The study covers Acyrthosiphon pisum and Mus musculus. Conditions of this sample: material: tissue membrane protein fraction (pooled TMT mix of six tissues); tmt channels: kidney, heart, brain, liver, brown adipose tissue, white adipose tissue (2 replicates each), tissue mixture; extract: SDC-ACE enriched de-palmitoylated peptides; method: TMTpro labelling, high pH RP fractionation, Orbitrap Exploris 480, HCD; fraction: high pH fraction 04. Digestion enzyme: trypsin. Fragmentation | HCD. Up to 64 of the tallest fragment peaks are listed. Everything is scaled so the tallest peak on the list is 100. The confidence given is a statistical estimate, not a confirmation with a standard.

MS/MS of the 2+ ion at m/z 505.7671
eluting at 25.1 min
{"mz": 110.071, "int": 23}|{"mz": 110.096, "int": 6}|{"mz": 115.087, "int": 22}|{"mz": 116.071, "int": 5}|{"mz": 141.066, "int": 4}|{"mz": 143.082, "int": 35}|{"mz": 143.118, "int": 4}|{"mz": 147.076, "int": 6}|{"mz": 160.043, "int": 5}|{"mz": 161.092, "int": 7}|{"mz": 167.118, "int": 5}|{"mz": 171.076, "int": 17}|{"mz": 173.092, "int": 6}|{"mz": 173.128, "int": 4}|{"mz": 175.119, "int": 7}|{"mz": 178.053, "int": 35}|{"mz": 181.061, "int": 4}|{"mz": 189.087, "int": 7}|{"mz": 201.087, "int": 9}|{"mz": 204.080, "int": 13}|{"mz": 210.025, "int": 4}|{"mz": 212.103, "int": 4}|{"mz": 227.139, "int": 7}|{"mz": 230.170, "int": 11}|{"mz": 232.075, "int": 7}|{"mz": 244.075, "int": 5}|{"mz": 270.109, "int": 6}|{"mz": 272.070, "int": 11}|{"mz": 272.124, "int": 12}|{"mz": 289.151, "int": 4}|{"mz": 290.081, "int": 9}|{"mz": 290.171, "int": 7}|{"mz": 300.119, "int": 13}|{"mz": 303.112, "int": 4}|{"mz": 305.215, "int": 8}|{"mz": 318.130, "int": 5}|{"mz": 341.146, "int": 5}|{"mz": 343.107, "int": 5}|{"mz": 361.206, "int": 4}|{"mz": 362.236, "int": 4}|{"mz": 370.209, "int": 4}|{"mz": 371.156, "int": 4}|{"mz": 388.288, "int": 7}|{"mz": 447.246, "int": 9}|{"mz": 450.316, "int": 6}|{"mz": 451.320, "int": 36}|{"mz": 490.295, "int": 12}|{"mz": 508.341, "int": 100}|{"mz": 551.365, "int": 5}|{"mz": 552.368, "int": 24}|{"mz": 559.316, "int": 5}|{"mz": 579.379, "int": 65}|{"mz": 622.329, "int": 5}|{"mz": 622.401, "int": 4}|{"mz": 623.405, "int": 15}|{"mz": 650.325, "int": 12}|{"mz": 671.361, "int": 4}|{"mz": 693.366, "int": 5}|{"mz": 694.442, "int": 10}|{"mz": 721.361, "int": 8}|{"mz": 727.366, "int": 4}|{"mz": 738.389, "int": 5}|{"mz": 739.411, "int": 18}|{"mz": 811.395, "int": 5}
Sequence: AAEC(+57.02)AGK(+304.21) (95%)
Chemical formula: C35[13C]7H72N10[15N]2O14S; Error: +0.9 ppm; Matched intensity: 49%; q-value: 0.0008; Protein match: SEC24 homolog C, COPII coat complex component (Sec24c, G3X972); Position in protein: 634-640; Order taken from the database: none
Assignments: 508.341 y2; 579.379 y3; 451.320 y1; 143.082 b2; 115.087 a2; 739.411 y4; 204.080 internal C(+57.02)A-CO; 272.124 b3; 272.070 internal EC(+57.02)-H2O; 201.087 internal AE; 290.081 internal EC(+57.02); 305.215 intact tag; 232.075 internal C(+57.02)A; 173.092 internal AE-CO; 370.209 y4 2+